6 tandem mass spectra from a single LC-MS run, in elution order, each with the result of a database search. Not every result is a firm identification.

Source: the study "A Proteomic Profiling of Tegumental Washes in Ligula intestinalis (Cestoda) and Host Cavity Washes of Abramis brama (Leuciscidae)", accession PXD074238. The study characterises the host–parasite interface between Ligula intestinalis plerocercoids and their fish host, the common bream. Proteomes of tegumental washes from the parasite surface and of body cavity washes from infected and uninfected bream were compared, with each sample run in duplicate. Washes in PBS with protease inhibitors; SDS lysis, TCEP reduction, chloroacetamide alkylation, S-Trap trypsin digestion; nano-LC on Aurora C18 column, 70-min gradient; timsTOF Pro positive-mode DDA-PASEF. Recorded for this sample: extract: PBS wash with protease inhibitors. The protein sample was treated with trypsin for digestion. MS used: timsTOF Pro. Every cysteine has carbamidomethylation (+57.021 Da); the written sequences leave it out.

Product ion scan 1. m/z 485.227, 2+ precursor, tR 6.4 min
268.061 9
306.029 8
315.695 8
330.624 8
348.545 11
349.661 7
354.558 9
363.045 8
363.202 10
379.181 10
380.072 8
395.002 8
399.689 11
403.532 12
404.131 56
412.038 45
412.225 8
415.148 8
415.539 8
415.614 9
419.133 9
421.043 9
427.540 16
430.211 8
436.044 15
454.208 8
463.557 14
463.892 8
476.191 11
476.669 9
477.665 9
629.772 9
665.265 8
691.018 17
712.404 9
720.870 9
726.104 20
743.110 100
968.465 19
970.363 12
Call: unknown

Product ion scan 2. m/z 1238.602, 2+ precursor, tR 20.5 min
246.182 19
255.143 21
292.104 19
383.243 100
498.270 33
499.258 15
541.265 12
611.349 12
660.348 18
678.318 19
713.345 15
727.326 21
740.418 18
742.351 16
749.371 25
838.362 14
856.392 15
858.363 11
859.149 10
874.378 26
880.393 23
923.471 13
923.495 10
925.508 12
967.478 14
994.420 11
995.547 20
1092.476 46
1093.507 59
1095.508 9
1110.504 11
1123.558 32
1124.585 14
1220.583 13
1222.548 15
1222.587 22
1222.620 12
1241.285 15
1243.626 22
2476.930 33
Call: unidentified

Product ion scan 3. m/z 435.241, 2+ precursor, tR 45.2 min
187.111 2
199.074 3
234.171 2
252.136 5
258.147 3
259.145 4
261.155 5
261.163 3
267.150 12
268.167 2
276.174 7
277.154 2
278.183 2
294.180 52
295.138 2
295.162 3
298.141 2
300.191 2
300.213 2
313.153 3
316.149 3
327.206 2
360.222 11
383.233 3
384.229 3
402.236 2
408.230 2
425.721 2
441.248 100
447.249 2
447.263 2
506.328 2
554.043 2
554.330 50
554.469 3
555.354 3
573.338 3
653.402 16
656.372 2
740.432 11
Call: ESVIFFK [90%]
What each peak is:
mz,ion
441.248,y3
294.180,y2
554.330,y4
653.402,y5
740.432,y6
316.149,b3
277.154,y2-NH3
408.230,int. IFF
298.141,b3-H2O
327.206,y5++
300.191,int. SVI

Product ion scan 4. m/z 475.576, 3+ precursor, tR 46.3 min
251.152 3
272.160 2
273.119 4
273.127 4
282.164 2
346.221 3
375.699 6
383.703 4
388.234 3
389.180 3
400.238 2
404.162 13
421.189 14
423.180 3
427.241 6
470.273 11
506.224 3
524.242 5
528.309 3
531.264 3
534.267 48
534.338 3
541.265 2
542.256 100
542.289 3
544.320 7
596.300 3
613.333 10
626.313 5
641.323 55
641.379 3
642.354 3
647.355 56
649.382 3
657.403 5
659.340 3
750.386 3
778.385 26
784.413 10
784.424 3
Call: unidentified

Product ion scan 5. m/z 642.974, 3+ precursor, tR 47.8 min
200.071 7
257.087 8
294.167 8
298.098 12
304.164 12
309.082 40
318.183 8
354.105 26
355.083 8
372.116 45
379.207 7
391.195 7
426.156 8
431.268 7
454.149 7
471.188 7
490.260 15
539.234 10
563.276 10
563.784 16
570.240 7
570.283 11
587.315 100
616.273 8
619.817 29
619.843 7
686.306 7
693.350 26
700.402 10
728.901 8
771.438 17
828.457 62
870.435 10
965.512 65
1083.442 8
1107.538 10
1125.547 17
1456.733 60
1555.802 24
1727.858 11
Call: unknown

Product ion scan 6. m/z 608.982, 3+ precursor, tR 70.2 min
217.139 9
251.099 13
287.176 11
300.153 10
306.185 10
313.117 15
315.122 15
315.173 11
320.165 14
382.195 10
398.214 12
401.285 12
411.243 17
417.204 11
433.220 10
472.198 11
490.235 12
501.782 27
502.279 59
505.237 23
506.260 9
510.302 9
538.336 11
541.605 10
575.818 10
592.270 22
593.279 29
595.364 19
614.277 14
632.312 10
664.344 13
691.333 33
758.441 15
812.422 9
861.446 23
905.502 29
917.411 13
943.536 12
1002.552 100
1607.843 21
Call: VNLSFDFPFYGHLLR [90%]
What each peak is:
mz,ion
1002.552,y8
905.502,y7
501.782,y8++
595.364,y5
758.441,y6
401.285,y3
538.336,y4